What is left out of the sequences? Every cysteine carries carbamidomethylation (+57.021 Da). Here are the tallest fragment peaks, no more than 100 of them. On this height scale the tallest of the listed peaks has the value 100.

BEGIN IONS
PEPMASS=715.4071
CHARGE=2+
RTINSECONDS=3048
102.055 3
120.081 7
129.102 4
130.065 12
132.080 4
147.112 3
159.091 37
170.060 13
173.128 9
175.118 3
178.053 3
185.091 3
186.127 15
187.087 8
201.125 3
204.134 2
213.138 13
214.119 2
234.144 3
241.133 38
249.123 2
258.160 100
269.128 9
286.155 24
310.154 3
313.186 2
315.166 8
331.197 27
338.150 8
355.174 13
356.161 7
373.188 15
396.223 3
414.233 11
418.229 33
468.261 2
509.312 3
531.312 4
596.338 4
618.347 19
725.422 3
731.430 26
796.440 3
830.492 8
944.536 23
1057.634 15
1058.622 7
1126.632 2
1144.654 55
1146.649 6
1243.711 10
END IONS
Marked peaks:
y1+	147.112
y2+	234.144
y3+	331.197
y4+	418.229
y5+	531.312
y6+	618.347
y7+	731.430
y8+	830.492
y9+	944.536
y10+	1057.634
y11+	1144.654
y12+	1243.711
b2+	286.155
b3+	373.188
y1-H2O+	129.102
y3-H2O+	313.186
y11-H2O+	1126.632
b3-H2O+	355.174
b4-H2O+	468.261
a2+	258.160
SI-CO internal	173.128
SP internal	185.091
SI internal	201.125
NV internal	214.119
SIN internal	315.166
VSIN internal	414.233
Imm-W	159.091
Ranked matches:
#1 WVSINVLSISPSK	0.99
Modifications: none; Elemental formula: C66H108N16O19; Monoisotopic mass: 1428.7977 Da; Error: +1.4 ppm; Matched intensity: 72%; Taxon: Amycolatopsis mediterranei

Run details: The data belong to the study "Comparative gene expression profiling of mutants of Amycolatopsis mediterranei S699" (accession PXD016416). The origin of the sample is Amycolatopsis mediterranei S699. Conditions of this sample: material: cells. Protease for the digest: trypsin. MS used: Q Exactive.